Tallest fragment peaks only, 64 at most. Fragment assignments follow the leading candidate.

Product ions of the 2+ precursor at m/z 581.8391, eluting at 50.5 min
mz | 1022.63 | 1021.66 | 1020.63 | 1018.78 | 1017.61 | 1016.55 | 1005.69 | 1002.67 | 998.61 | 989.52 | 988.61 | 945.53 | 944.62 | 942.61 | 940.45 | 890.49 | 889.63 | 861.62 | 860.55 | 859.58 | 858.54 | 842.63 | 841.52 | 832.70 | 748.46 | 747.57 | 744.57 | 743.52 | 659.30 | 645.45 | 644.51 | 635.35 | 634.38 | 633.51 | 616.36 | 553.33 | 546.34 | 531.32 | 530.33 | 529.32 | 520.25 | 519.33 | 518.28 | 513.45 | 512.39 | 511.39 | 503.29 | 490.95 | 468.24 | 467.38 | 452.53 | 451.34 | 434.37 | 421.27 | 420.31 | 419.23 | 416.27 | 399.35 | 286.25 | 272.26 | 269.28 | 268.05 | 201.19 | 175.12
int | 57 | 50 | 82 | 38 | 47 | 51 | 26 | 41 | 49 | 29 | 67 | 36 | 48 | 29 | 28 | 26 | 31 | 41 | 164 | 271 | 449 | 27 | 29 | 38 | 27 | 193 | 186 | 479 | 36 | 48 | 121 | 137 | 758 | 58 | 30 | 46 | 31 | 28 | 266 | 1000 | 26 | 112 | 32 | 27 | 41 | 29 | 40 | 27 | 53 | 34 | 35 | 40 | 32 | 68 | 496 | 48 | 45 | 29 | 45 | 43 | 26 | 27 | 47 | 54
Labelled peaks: 175.12: y1; 416.27: y3; 529.32: y4; 644.51: y5; 743.52: y6; 420.31: b1; 519.33: b2; 634.38: b3; 747.57: b4; 860.55: b5; 988.61: b6; 286.25: y2-NH3; 399.35: y3-NH3; 511.39: y4-H2O; 512.39: y4-NH3; 616.36: b3-H2O; 421.27: b1+i; 520.25: b2+i; 530.33: y4+i; 635.35: b3+i; 645.45: y5+i; 744.57: y6+i; 748.46: b4+i; 861.62: b5+i; 989.52: b6+i
Match: (itraq8)-DVDLLQR [0.99]
Modified residues: an iTRAQ 8-plex tag on the N-terminus
Chemical formula: C43[13C]7H87N14[15N]O16
Calculated mass: 1161.6660 Da
Mass error: -2.1 ppm
Bond coverage: 6 of 6

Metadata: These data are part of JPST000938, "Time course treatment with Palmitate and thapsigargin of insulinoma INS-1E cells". Biological source: Rattus rattus. Sample details: material: INS-1E insulinoma cells; strain: INS-1E. Digestion was done with trypsin. Fragment spectra were generated by CID and measured on LTQ Orbitrap Velos. MS2 resolution: low (0.5 m/z tolerance).